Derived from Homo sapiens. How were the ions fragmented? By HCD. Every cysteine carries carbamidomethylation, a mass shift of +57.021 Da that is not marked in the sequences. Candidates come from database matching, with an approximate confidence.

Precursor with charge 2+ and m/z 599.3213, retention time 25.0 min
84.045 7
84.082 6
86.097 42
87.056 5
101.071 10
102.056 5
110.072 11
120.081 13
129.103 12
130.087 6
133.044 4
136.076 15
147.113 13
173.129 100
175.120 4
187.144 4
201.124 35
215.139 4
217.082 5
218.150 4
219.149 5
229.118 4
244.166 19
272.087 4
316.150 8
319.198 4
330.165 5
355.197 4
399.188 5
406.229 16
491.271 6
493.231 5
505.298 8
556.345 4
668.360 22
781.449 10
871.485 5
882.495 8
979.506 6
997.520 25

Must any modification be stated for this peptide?
Nope.

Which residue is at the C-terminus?
Lysine, K.

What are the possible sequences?
SLDTLYVSTAK
Probability correct: 99%
Other contenders: n/a

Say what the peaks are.
173.129 = a2, 86.097 = immonium L/I, 201.124 = b2, 997.520 = y9, 668.360 = y6, 406.229 = y4, 136.076 = immonium Y, 147.113 = y1, 129.103 = y1-H2O, 781.449 = y7, 316.150 = b3, 505.298 = y5, 882.495 = y8, 979.506 = y9-H2O, 130.087 = y1-NH3, 84.082 = immonium K-NH3, 399.188 = b4-H2O, 493.231 = int(DTLY), 217.082 = int(DT), 330.165 = int(LDT), 215.139 = int(TL), 319.198 = y3, 218.150 = y2, 187.144 = int(TL-CO), 229.118 = int(LD)

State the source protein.
Kinetochore-associated protein 1 (KNTC1, P50748), residues 1630 to 1640.